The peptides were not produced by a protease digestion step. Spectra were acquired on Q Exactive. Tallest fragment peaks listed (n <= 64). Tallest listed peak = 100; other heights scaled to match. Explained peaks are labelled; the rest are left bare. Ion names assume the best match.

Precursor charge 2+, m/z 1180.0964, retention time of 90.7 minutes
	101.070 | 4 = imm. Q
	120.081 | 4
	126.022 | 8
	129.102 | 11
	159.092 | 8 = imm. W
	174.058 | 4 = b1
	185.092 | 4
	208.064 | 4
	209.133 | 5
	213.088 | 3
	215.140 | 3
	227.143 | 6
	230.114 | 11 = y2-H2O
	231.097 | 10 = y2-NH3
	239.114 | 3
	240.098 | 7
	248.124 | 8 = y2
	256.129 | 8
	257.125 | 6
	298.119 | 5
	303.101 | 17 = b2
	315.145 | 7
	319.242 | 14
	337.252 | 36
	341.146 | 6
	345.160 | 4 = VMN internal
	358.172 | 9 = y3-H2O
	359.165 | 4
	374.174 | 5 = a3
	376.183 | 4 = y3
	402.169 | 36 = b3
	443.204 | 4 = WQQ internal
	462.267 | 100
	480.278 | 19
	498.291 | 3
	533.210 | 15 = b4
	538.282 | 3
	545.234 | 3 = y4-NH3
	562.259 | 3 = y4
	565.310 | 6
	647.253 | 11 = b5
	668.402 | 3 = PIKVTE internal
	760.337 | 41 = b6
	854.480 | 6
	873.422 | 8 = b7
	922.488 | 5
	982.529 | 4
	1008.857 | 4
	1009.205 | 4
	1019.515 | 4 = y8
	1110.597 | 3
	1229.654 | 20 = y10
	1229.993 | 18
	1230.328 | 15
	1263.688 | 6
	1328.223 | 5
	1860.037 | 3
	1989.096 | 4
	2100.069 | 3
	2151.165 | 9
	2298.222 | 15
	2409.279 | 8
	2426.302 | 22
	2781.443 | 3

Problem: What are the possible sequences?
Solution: [+42.0106]-MEVMNLIEQPIKVTEWQQT
Probability correct: 90%